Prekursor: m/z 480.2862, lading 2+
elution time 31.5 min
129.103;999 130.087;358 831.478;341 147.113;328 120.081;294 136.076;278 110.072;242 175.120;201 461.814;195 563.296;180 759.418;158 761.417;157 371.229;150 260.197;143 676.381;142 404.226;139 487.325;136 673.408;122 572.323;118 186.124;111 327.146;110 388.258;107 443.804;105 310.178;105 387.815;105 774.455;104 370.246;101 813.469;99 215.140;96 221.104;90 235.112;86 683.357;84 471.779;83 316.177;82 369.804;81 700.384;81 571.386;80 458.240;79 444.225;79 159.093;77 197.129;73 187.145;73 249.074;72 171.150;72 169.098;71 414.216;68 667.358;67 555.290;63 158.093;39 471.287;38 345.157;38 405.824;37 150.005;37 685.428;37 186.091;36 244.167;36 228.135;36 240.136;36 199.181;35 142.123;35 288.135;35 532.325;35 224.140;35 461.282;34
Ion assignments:
y1: 147.11
y2: 260.20
y3: 388.26
y4: 487.33
y4^2+: 244.17
y5: 673.41
y6: 774.46
y7: 831.48
b2: 186.12
b5: 572.32
b6: 700.38
b7: 813.47
y1-H2O: 129.10
y1-NH3: 130.09
y3-H2O: 370.25
y3-NH3: 371.23
b2-NH3: 169.10
b5-NH3: 555.29
b6-NH3: 683.36
precursor-H2O^2+: 471.29
precursor-NH3^2+: 471.78
internal GTW-H2O: 327.15
internal GTW: 345.16
internal WVQ: 414.22
internal GTWV: 444.23
imm W: 159.09
Matches:
  KGTWVQLK (confidence 0.99)
Bond coverage: 7 of 7 | From protein: Large ribosomal subunit protein eL21 (RPL21, P46778) | Observed mass: 958.558 Da

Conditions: Sampled organism(s): Homo sapiens. The experiment used HCD for fragmentation.